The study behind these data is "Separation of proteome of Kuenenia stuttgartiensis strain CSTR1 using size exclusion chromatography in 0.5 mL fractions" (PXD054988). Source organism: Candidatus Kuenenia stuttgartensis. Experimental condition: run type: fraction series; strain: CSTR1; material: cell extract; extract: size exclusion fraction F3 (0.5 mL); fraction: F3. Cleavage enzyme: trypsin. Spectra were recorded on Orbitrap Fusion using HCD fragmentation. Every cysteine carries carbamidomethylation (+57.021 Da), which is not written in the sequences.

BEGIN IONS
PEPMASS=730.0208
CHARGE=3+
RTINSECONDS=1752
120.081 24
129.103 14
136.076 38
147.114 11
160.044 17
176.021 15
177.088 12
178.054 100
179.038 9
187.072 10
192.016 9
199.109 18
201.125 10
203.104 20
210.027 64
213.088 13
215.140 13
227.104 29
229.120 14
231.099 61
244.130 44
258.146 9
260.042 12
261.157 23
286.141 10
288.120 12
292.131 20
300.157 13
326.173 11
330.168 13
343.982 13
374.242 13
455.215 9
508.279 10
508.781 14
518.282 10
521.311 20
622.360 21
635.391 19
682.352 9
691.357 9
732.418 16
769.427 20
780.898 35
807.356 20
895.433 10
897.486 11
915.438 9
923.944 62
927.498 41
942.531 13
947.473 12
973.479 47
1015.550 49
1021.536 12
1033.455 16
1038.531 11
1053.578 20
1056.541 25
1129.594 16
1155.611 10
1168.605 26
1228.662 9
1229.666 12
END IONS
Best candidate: EGIYQSEPEVEGTFTFINK
P(correct): 99%
Competing matches: none
Elemental formula: C99H146N22O34; Precursor error: +1.5 ppm; Explained intensity: 33%; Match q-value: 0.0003; Protein match: histidine kinase (KsCSTR_14580, Q1Q1C9); Location: 17-35; Observed mass: 2187.041 Da
Marked peaks:
  120.081 imm F
  129.103 y1-H2O
  136.076 imm Y
  147.114 y1
  187.072 b2
  244.130 y2-NH3
  261.157 y2
  286.141 internal VEG
  288.120 internal EGT
  300.157 b3
  326.173 internal PEV
  374.242 y3
  455.215 internal EPEV
  521.311 y4
  622.360 y5
  682.352 y12-H2O(2+)
  691.357 y12(2+)
  769.427 y6
  807.356 b7
  927.498 y8
  1033.455 b9
  1038.531 y9-H2O
  1056.541 y9
  1155.611 y10